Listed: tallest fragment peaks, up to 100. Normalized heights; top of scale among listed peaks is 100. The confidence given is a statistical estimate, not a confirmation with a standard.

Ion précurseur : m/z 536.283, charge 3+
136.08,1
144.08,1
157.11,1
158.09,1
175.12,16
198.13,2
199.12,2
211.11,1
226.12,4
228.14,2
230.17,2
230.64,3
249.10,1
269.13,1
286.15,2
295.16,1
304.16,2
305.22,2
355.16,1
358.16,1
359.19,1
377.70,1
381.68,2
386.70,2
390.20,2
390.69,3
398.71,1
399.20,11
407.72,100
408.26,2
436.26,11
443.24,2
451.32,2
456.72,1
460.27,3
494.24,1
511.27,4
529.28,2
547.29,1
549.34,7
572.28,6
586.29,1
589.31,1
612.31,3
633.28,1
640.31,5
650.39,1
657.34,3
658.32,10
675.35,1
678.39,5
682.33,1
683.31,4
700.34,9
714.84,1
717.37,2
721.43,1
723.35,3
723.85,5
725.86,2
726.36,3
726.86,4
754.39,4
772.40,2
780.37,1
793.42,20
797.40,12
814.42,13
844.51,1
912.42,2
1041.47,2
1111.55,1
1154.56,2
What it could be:
* [TMTpro]-MLEDPQERER, probability 0.99
Modified residues: a TMTpro tag on the N-terminus | Share of listed intensity explained: 76% | Bonds covered: 9 of 9 | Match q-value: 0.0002 | Protein: Probable ATP-dependent RNA helicase DDX23 (Ddx23, D3Z0M9) | Residues: 204-213 | Residues the ladder does not order: none
Marked peaks: y6++ 407.72; b4 793.42; y1 175.12; y6 814.42; y6-NH3 797.40; b1 436.26; y6-NH3++ 399.20; y5-NH3 700.34; b2 549.34; y4-NH3 572.28; b3 678.39; internal-PQERE 640.31; internal-PQ 226.12; internal-PQER 511.27; y3++ 230.64; y3 460.27; y9-NH3 1154.56; y3-NH3 443.24; y2 304.16; internal-PQ-CO 198.13; intact tag 305.22; y5 717.37; a1 408.26; y7-NH3 912.42; y8-NH3 1041.47; y2-H2O 286.15; y6-H2O++ 398.71; y4 589.31; internal-PQE 355.16; y4++ 295.16; y7-NH3++ 456.72; y9++ 586.29; a3 650.39; y1-H2O 157.11; y1-NH3 158.09; y5++ 359.19; internal-LED 358.16

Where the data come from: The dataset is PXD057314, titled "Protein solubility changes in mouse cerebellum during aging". Source species: Mus musculus. Sample details: run type: fraction series; material: cerebellum; fraction: 42. Protein digestion was performed with trypsin. Instrument: Orbitrap Exploris 480 (fragmentation by HCD).